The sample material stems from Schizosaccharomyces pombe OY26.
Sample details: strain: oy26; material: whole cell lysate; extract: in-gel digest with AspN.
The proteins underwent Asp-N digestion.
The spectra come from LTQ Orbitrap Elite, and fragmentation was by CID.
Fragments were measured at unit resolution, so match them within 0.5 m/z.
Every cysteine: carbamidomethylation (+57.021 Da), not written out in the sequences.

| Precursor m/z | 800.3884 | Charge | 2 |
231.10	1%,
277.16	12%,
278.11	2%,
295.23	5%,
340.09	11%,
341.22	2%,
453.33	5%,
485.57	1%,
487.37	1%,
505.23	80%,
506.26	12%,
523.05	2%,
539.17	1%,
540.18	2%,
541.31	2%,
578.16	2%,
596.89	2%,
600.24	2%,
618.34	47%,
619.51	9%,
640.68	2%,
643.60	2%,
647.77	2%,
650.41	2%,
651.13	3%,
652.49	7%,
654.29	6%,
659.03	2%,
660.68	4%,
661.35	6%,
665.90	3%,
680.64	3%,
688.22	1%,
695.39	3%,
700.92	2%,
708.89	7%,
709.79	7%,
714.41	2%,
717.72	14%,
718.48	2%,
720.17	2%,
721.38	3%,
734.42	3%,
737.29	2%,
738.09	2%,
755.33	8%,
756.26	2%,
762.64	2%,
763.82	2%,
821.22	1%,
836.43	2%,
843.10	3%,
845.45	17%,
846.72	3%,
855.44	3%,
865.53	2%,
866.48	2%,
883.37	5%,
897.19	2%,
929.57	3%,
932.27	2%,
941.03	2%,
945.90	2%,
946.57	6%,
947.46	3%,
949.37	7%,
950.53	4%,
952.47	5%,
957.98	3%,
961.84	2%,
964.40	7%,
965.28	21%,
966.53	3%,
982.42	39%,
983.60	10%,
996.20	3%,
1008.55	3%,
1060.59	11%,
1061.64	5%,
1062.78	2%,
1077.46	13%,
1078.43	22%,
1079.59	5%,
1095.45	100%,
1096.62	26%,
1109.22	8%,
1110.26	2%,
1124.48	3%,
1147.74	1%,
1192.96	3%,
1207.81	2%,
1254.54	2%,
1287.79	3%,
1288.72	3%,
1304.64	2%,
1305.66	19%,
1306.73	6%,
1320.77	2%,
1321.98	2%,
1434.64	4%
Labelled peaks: y2 295.23; y4 505.23; y5 618.34; y7 845.45; y8 946.57; y9 1060.59; b4 540.18; b5 654.29; b6 755.33; b7 883.37; b8 982.42; b9 1095.45; b11 1305.66; b12 1434.64; y2-H2O 277.16; y8-NH3 929.57; b8-H2O 964.40; b8-NH3 965.28; b9-H2O 1077.46; b9-NH3 1078.43; b11-H2O 1287.79; y4 iso1 506.26; y5 iso1 619.51; b6 iso1 756.26; y8 iso1 947.46; b8 iso1 983.60; y9 iso1 1061.64; b9-NH3 iso1 1079.59; b9 iso1 1096.62; b11 iso1 1306.73
Top candidate: DYNFNTQVLPIEF
Est. probability: 0.99
Mods: none | Formula: C75H106N16O23 | Precursor error: +0.4 ppm | Bonds covered: 8 of 12 | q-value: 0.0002 | Protein: Threonine synthase (thrc, Q42598) | Species: Schizosaccharomyces pombe | Precursor neutral mass: 1598.762 Da